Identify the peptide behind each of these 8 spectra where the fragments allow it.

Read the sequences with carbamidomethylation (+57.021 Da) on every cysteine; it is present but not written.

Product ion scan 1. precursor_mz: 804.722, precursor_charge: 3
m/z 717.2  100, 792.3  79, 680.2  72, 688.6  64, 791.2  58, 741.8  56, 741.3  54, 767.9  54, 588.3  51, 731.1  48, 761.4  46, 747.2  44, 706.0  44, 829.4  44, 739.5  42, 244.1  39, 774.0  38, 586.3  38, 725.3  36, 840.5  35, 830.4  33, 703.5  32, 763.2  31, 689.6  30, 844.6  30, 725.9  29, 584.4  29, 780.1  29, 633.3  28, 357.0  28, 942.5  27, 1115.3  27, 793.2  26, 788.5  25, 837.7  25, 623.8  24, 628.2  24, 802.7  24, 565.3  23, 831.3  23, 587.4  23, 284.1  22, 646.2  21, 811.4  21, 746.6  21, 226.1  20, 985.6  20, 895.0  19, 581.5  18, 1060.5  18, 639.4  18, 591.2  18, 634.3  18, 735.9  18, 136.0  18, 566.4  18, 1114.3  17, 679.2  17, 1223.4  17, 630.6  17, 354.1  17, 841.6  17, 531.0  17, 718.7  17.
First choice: SHECNYPPEIQNLPVCTKPK at M+1 90%; alternatively SHECNYPPEIQN(deam)LPVCTKPK 5%
Elemental formula: C104H163N29O33S2 | Share of listed intensity explained: 21% | Bond coverage: 9 of 19 | Stretches of unproven order: S1-E3, C4-N5, P7-E9, I10-N12, C16-K18, P19-K20
Fragment ions (top candidate):
m/z 717.2  100 "unassigned", 792.3  79 "b13(2+)", 680.2  72 "unassigned", 688.6  64 "unassigned", 791.2  58 "b6", 741.8  56 "unassigned", 741.3  54 "unassigned", 767.9  54 "unassigned", 588.3  51 "unassigned", 731.1  48 "unassigned", 761.4  46 "unassigned", 747.2  44 "unassigned", 706.0  44 "unassigned", 829.4  44 "y7", 739.5  42 "unassigned", 244.1  39 "y2", 774.0  38 "unassigned", 586.3  38 "unassigned", 725.3  36 "unassigned", 840.5  35 "b14(2+)", 830.4  33 "unassigned", 703.5  32 "unassigned", 763.2  31 "unassigned", 689.6  30 "unassigned", 844.6  30 "unassigned", 725.9  29 "unassigned", 584.4  29 "unassigned", 780.1  29 "unassigned", 633.3  28 "y5", 357.0  28 "unassigned", 942.5  27 "y8", 1115.3  27 "unassigned", 793.2  26 "unassigned", 788.5  25 "unassigned", 837.7  25 "unassigned", 623.8  24 "unassigned", 628.2  24 "b5", 802.7  24 "unassigned", 565.3  23 "unassigned", 831.3  23 "unassigned", 587.4  23 "unassigned", 284.1  22 "unassigned", 646.2  21 "unassigned", 811.4  21 "y7-H2O or y14(2+)", 746.6  21 "unassigned", 226.1  20 "y2-H2O", 985.6  20 "unassigned", 895.0  19 "unassigned", 581.5  18 "unassigned", 1060.5  18 "unassigned", 639.4  18 "unassigned", 591.2  18 "unassigned", 634.3  18 "unassigned", 735.9  18 "unassigned", 136.0  18 "immonium Y", 566.4  18 "unassigned", 1114.3  17 "b9", 679.2  17 "unassigned", 1223.4  17 "unassigned", 630.6  17 "unassigned", 354.1  17 "b3", 841.6  17 "unassigned", 531.0  17 "unassigned", 718.7  17 "unassigned".

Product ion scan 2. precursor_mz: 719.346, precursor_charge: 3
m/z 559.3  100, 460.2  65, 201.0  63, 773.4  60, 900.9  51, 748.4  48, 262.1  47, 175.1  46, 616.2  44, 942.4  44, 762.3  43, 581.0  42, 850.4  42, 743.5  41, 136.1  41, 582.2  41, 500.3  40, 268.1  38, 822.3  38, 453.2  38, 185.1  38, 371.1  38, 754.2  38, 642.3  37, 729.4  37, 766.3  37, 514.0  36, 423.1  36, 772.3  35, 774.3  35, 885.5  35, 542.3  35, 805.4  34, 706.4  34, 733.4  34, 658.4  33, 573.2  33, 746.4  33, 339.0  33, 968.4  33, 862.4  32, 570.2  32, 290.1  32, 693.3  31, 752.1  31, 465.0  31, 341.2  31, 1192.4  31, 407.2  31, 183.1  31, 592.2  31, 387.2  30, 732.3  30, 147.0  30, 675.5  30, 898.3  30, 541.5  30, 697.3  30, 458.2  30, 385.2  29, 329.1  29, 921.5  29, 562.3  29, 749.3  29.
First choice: SGQSPIYEPGLSELM(ox)QSSTK at M+1 55%
Fragment ions:
m/z 559.3  100 "unassigned", 460.2  65 "unassigned", 201.0  63 "unassigned", 773.4  60 "unassigned", 900.9  51 "unassigned", 748.4  48 "unassigned", 262.1  47 "unassigned", 175.1  46 "unassigned", 616.2  44 "unassigned", 942.4  44 "y17(2+) or b9-NH3", 762.3  43 "unassigned", 581.0  42 "unassigned", 850.4  42 "y15(2+)", 743.5  41 "unassigned", 136.1  41 "immonium Y", 582.2  41 "unassigned", 500.3  40 "unassigned", 268.1  38 "unassigned", 822.3  38 "unassigned", 453.2  38 "unassigned", 185.1  38 "unassigned", 371.1  38 "unassigned", 754.2  38 "unassigned", 642.3  37 "unassigned", 729.4  37 "unassigned", 766.3  37 "unassigned", 514.0  36 "unassigned", 423.1  36 "unassigned", 772.3  35 "unassigned", 774.3  35 "unassigned", 885.5  35 "unassigned", 542.3  35 "unassigned", 805.4  34 "unassigned", 706.4  34 "unassigned", 733.4  34 "b7", 658.4  33 "unassigned", 573.2  33 "unassigned", 746.4  33 "unassigned", 339.0  33 "unassigned", 968.4  33 "unassigned", 862.4  32 "b8", 570.2  32 "b6 or y10(2+)", 290.1  32 "unassigned", 693.3  31 "unassigned", 752.1  31 "unassigned", 465.0  31 "unassigned", 341.2  31 "unassigned", 1192.4  31 "unassigned", 407.2  31 "unassigned", 183.1  31 "unassigned", 592.2  31 "unassigned", 387.2  30 "unassigned", 732.3  30 "unassigned", 147.0  30 "y1", 675.5  30 "unassigned", 898.3  30 "unassigned", 541.5  30 "unassigned", 697.3  30 "y6", 458.2  30 "unassigned", 385.2  29 "unassigned", 329.1  29 "unassigned", 921.5  29 "y8-H2O", 562.3  29 "y10-NH3(2+)", 749.3  29 "unassigned".

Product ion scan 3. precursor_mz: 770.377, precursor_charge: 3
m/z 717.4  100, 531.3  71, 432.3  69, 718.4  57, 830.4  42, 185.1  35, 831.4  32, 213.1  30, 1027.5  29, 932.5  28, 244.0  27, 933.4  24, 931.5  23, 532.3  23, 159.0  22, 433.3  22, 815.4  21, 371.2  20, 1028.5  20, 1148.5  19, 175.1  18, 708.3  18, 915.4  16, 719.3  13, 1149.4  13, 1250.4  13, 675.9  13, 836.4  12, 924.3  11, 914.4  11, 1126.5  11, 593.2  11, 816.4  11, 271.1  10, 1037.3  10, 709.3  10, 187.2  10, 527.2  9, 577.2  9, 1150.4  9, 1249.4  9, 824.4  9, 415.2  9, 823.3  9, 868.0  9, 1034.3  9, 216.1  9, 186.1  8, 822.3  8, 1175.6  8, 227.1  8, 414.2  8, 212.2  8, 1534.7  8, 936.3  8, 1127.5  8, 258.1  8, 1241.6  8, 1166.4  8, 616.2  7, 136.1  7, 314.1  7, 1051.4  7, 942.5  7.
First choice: VITNPNHDEDNETLWVGSLR 90%
Elemental formula: C99H153N29O35 | Share of listed intensity explained: 53% | Bond coverage: 9 of 19 | Stretches of unproven order: V1-I2, N4-N11, G17-L19
Fragment ions:
m/z 717.4  100 "y6", 531.3  71 "y5", 432.3  69 "y4", 718.4  57 "y6+i", 830.4  42 "y7", 185.1  35 "a2", 831.4  32 "unassigned", 213.1  30 "b2", 1027.5  29 "unassigned", 932.5  28 "y16-H2O(2+)", 244.0  27 "unassigned", 933.4  24 "unassigned", 931.5  23 "y8", 532.3  23 "y5+i", 159.0  22 "immonium W", 433.3  22 "y4+i", 815.4  21 "unassigned", 371.2  20 "unassigned", 1028.5  20 "unassigned", 1148.5  19 "unassigned", 175.1  18 "y1", 708.3  18 "unassigned", 915.4  16 "unassigned", 719.3  13 "unassigned", 1149.4  13 "unassigned", 1250.4  13 "unassigned", 675.9  13 "unassigned", 836.4  12 "unassigned", 924.3  11 "unassigned", 914.4  11 "y8-NH3", 1126.5  11 "unassigned", 593.2  11 "unassigned", 816.4  11 "unassigned", 271.1  10 "y2-NH3", 1037.3  10 "unassigned", 709.3  10 "unassigned", 187.2  10 "unassigned", 527.2  9 "unassigned", 577.2  9 "unassigned", 1150.4  9 "unassigned", 1249.4  9 "b11", 824.4  9 "unassigned", 415.2  9 "y4-NH3", 823.3  9 "unassigned", 868.0  9 "unassigned", 1034.3  9 "unassigned", 216.1  9 "unassigned", 186.1  8 "unassigned", 822.3  8 "unassigned", 1175.6  8 "unassigned", 227.1  8 "unassigned", 414.2  8 "y4-H2O", 212.2  8 "unassigned", 1534.7  8 "unassigned", 936.3  8 "unassigned", 1127.5  8 "unassigned", 258.1  8 "unassigned", 1241.6  8 "unassigned", 1166.4  8 "unassigned", 616.2  7 "b11-H2O(2+)", 136.1  7 "unassigned", 314.1  7 "b3", 1051.4  7 "unassigned", 942.5  7 "unassigned".

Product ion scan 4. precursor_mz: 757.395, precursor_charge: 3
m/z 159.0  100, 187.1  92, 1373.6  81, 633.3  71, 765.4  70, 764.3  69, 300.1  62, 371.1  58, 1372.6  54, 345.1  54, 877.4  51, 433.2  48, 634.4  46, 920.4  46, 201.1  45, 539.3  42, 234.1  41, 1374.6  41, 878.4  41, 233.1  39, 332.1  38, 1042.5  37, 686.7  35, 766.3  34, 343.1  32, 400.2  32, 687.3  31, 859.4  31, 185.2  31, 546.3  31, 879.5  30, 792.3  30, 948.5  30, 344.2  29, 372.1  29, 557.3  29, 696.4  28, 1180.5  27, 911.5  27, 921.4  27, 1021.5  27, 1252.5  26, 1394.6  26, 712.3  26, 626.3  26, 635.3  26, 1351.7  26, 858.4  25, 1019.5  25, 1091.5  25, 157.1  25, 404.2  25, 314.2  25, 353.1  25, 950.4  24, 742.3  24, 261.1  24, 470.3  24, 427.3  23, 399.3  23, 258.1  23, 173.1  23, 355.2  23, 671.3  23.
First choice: SVIAGEIVEPYAAALMSLAQSK, carrying a sodium ion in place of a proton (+21.982 Da) at an undetermined site 90%
Fragment ions:
m/z 159.0  100 "a2", 187.1  92 "b2", 1373.6  81 "unassigned", 633.3  71 "y6", 765.4  70 "unassigned", 764.3  69 "y7", 300.1  62 "b3", 371.1  58 "b4", 1372.6  54 "unassigned", 345.1  54 "unassigned", 877.4  51 "y8", 433.2  48 "y4", 634.4  46 "unassigned", 920.4  46 "b9", 201.1  45 "unassigned", 539.3  42 "b6-H2O", 234.1  41 "y2", 1374.6  41 "unassigned", 878.4  41 "unassigned", 233.1  39 "unassigned", 332.1  38 "unassigned", 1042.5  37 "y20(2+)", 686.7  35 "unassigned", 766.3  34 "unassigned", 343.1  32 "unassigned", 400.2  32 "unassigned", 687.3  31 "unassigned", 859.4  31 "unassigned", 185.2  31 "unassigned", 546.3  31 "y5", 879.5  30 "unassigned", 792.3  30 "unassigned", 948.5  30 "y9", 344.2  29 "unassigned", 372.1  29 "unassigned", 557.3  29 "b6", 696.4  28 "unassigned", 1180.5  27 "b11", 911.5  27 "unassigned", 921.4  27 "b9+i", 1021.5  27 "unassigned", 1252.5  26 "unassigned", 1394.6  26 "unassigned", 712.3  26 "unassigned", 626.3  26 "b12(2+)", 635.3  26 "unassigned", 1351.7  26 "unassigned", 858.4  25 "unassigned", 1019.5  25 "y10", 1091.5  25 "unassigned", 157.1  25 "unassigned", 404.2  25 "unassigned", 314.2  25 "unassigned", 353.1  25 "b4-H2O", 950.4  24 "y18(2+)", 742.3  24 "y14-H2O(2+)", 261.1  24 "unassigned", 470.3  24 "unassigned", 427.3  23 "unassigned", 399.3  23 "unassigned", 258.1  23 "unassigned", 173.1  23 "unassigned", 355.2  23 "unassigned", 671.3  23 "unassigned".

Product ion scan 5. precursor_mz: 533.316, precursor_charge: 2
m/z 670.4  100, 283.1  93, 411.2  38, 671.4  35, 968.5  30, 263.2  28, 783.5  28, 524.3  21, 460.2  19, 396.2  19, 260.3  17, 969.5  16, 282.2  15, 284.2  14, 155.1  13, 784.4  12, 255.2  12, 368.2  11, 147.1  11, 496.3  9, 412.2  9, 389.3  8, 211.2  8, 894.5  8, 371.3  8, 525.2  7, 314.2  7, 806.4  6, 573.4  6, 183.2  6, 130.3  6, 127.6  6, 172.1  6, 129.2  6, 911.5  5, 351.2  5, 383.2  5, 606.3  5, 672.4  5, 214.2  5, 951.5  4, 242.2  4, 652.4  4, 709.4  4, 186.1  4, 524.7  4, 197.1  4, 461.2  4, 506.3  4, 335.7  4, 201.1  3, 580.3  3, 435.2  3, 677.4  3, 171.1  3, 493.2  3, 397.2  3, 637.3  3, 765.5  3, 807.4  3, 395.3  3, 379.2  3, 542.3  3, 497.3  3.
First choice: PGQLPLAELK 90%
Elemental formula: C49H84N12O14 | Share of listed intensity explained: 70% | Bond coverage: 9 of 9 | Stretches of unproven order: none
Fragment ions:
m/z 670.4  100 "y6", 283.1  93 "b3", 411.2  38 "unassigned", 671.4  35 "y6+i", 968.5  30 "y9", 263.2  28 "unassigned", 783.5  28 "y7", 524.3  21 "precursor-H2O(2+)", 460.2  19 "y4", 396.2  19 "b4", 260.3  17 "y2", 969.5  16 "y9+i", 282.2  15 "unassigned", 284.2  14 "unassigned", 155.1  13 "b2", 784.4  12 "y7+i", 255.2  12 "a3", 368.2  11 "a4", 147.1  11 "y1", 496.3  9 "unassigned", 412.2  9 "unassigned", 389.3  8 "y3", 211.2  8 "unassigned", 894.5  8 "y8-NH3", 371.3  8 "y3-H2O", 525.2  7 "unassigned", 314.2  7 "unassigned", 806.4  6 "b8", 573.4  6 "y5", 183.2  6 "unassigned", 130.3  6 "unassigned", 127.6  6 "unassigned", 172.1  6 "unassigned", 129.2  6 "y1-H2O", 911.5  5 "y8", 351.2  5 "unassigned", 383.2  5 "unassigned", 606.3  5 "b6", 672.4  5 "unassigned", 214.2  5 "unassigned", 951.5  4 "y9-NH3", 242.2  4 "y2-H2O", 652.4  4 "y6-H2O", 709.4  4 "unassigned", 186.1  4 "unassigned", 524.7  4 "unassigned", 197.1  4 "unassigned", 461.2  4 "y4+i", 506.3  4 "unassigned", 335.7  4 "y6(2+)", 201.1  3 "unassigned", 580.3  3 "unassigned", 435.2  3 "unassigned", 677.4  3 "b7", 171.1  3 "unassigned", 493.2  3 "b5", 397.2  3 "b4+i", 637.3  3 "unassigned", 765.5  3 "y7-H2O", 807.4  3 "b8+i", 395.3  3 "unassigned", 379.2  3 "b4-NH3", 542.3  3 "unassigned", 497.3  3 "unassigned".

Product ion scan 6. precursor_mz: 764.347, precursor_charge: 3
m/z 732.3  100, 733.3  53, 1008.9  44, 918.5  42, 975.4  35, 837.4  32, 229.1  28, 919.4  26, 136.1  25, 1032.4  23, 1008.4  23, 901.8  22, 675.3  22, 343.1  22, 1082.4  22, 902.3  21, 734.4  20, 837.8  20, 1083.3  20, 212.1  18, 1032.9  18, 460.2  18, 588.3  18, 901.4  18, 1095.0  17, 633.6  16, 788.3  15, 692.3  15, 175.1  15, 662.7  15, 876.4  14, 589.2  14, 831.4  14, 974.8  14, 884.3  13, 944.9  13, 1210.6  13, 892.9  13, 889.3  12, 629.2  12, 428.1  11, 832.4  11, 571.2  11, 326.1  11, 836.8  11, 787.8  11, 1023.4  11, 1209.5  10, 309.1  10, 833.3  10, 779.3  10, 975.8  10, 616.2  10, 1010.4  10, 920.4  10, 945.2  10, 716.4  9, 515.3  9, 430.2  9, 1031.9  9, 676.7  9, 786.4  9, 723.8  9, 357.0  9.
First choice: NNNFEVQVDYQSVGSGAGVER with a sodium ion in place of a proton (+21.982 Da); the site is not settled 90%
Fragment ions:
m/z 732.3  100 "y8", 733.3  53 "y8+i", 1008.9  44 "unassigned", 918.5  42 "y10", 975.4  35 "y18(2+)", 837.4  32 "y16(2+)", 229.1  28 "b2", 919.4  26 "y10+i", 136.1  25 "immonium Y", 1032.4  23 "y19(2+)", 1008.4  23 "unassigned", 901.8  22 "unassigned", 675.3  22 "y7", 343.1  22 "b3", 1082.4  22 "b9", 902.3  21 "unassigned", 734.4  20 "unassigned", 837.8  20 "unassigned", 1083.3  20 "unassigned", 212.1  18 "b2-NH3", 1032.9  18 "unassigned", 460.2  18 "y4", 588.3  18 "y6", 901.4  18 "y17(2+) or y10-NH3", 1095.0  17 "unassigned", 633.6  16 "unassigned", 788.3  15 "unassigned", 692.3  15 "unassigned", 175.1  15 "y1", 662.7  15 "unassigned", 876.4  14 "unassigned", 589.2  14 "unassigned", 831.4  14 "y9", 974.8  14 "unassigned", 884.3  13 "unassigned", 944.9  13 "b18(2+)", 1210.6  13 "unassigned", 892.9  13 "unassigned", 889.3  12 "unassigned", 629.2  12 "unassigned", 428.1  11 "unassigned", 832.4  11 "unassigned", 571.2  11 "y6-NH3", 326.1  11 "b3-NH3", 836.8  11 "unassigned", 787.8  11 "y15(2+)", 1023.4  11 "unassigned", 1209.5  10 "y12", 309.1  10 "unassigned", 833.3  10 "unassigned", 779.3  10 "unassigned", 975.8  10 "unassigned", 616.2  10 "unassigned", 1010.4  10 "unassigned", 920.4  10 "unassigned", 945.2  10 "unassigned", 716.4  9 "unassigned", 515.3  9 "unassigned", 430.2  9 "unassigned", 1031.9  9 "unassigned", 676.7  9 "unassigned", 786.4  9 "unassigned", 723.8  9 "y14(2+)", 357.0  9 "unassigned".

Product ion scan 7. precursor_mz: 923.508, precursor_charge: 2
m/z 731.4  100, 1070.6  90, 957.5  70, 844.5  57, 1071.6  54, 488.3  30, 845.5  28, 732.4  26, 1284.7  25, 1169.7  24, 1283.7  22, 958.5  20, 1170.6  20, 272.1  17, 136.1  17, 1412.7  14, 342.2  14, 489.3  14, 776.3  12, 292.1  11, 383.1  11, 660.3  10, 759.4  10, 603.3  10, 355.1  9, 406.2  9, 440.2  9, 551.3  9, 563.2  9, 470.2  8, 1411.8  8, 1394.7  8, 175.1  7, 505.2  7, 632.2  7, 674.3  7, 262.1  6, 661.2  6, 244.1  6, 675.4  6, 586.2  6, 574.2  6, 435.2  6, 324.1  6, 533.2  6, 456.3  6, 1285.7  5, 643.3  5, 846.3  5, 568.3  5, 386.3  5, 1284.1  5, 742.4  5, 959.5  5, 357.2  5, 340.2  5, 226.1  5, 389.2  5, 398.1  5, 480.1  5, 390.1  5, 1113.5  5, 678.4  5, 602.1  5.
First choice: N(deam)GVYQNVLLIGADILSR 95%
Elemental formula: C82H136N22O26 | Share of listed intensity explained: 71% | Bond coverage: 13 of 16 | Stretches of unproven order: N1-V3
Fragment ions:
m/z 731.4  100 "y7", 1070.6  90 "y10", 957.5  70 "y9", 844.5  57 "y8", 1071.6  54 "y10+i", 488.3  30 "y4", 845.5  28 "y8+i", 732.4  26 "y7+i", 1284.7  25 "unassigned", 1169.7  24 "y11", 1283.7  22 "y12", 958.5  20 "y9+i", 1170.6  20 "y11+i", 272.1  17 "b3", 136.1  17 "immonium Y", 1412.7  14 "unassigned", 342.2  14 "unassigned", 489.3  14 "unassigned", 776.3  12 "b7", 292.1  11 "unassigned", 383.1  11 "unassigned", 660.3  10 "b6-NH3", 759.4  10 "b7-NH3", 603.3  10 "y5", 355.1  9 "unassigned", 406.2  9 "unassigned", 440.2  9 "unassigned", 551.3  9 "unassigned", 563.2  9 "b5", 470.2  8 "unassigned", 1411.8  8 "y13", 1394.7  8 "y13-NH3", 175.1  7 "y1", 505.2  7 "unassigned", 632.2  7 "unassigned", 674.3  7 "y6", 262.1  6 "y2", 661.2  6 "unassigned", 244.1  6 "unassigned", 675.4  6 "unassigned", 586.2  6 "y5-NH3", 574.2  6 "unassigned", 435.2  6 "b4", 324.1  6 "unassigned", 533.2  6 "unassigned", 456.3  6 "unassigned", 1285.7  5 "unassigned", 643.3  5 "unassigned", 846.3  5 "unassigned", 568.3  5 "unassigned", 386.3  5 "unassigned", 1284.1  5 "unassigned", 742.4  5 "unassigned", 959.5  5 "unassigned", 357.2  5 "y3-H2O", 340.2  5 "unassigned", 226.1  5 "unassigned", 389.2  5 "unassigned", 398.1  5 "unassigned", 480.1  5 "unassigned", 390.1  5 "unassigned", 1113.5  5 "unassigned", 678.4  5 "unassigned", 602.1  5 "unassigned".

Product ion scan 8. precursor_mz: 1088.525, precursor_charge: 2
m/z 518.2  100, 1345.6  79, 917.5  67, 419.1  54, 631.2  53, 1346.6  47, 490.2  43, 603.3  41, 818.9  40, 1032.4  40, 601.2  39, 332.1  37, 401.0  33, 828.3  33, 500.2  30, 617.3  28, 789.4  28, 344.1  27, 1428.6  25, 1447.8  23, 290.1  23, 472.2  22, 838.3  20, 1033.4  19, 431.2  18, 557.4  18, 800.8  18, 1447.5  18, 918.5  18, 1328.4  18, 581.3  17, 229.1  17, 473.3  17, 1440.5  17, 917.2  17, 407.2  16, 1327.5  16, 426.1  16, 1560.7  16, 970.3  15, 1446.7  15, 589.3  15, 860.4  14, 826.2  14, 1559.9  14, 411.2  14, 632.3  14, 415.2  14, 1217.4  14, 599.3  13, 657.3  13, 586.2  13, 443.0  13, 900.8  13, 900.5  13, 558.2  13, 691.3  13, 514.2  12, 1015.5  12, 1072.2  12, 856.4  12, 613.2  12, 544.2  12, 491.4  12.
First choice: VSSDEVITPTDN(deam)GAWLNTQK 98%
Elemental formula: C93H146N24O36 | Share of listed intensity explained: 46% | Bond coverage: 10 of 19 | Stretches of unproven order: V1-E5, P9-D11, N17-K20
Fragment ions:
m/z 518.2  100 "b5", 1345.6  79 "y12", 917.5  67 "y8", 419.1  54 "unassigned", 631.2  53 "unassigned", 1346.6  47 "y12+i", 490.2  43 "y4", 603.3  41 "y5", 818.9  40 "unassigned", 1032.4  40 "y9", 601.2  39 "unassigned", 332.1  37 "unassigned", 401.0  33 "unassigned", 828.3  33 "unassigned", 500.2  30 "b5-H2O", 617.3  28 "b6", 789.4  28 "y6", 344.1  27 "unassigned", 1428.6  25 "y13-H2O", 1447.8  23 "unassigned", 290.1  23 "unassigned", 472.2  22 "y4-H2O", 838.3  20 "unassigned", 1033.4  19 "y9+i", 431.2  18 "unassigned", 557.4  18 "unassigned", 800.8  18 "unassigned", 1447.5  18 "unassigned", 918.5  18 "y8+i", 1328.4  18 "unassigned", 581.3  17 "unassigned", 229.1  17 "unassigned", 473.3  17 "unassigned", 1440.5  17 "unassigned", 917.2  17 "unassigned", 407.2  16 "unassigned", 1327.5  16 "unassigned", 426.1  16 "unassigned", 1560.7  16 "y14+i", 970.3  15 "unassigned", 1446.7  15 "y13", 589.3  15 "a6", 860.4  14 "y7", 826.2  14 "unassigned", 1559.9  14 "y14", 411.2  14 "unassigned", 632.3  14 "unassigned", 415.2  14 "unassigned", 1217.4  14 "unassigned", 599.3  13 "b6-H2O", 657.3  13 "unassigned", 586.2  13 "y5-NH3", 443.0  13 "unassigned", 900.8  13 "unassigned", 900.5  13 "a9", 558.2  13 "unassigned", 691.3  13 "unassigned", 514.2  12 "unassigned", 1015.5  12 "y9-NH3", 1072.2  12 "unassigned", 856.4  12 "unassigned", 613.2  12 "unassigned", 544.2  12 "unassigned", 491.4  12 "unassigned".

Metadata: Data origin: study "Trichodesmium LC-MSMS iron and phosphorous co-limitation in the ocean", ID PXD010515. In terms of species, the sample is from Trichodesmium erythraeum IMS101. Proteins were proteolysed with trypsin. Instrument for these spectra: Orbitrap Fusion. Fragments were measured at unit resolution, so match them within 0.5 m/z.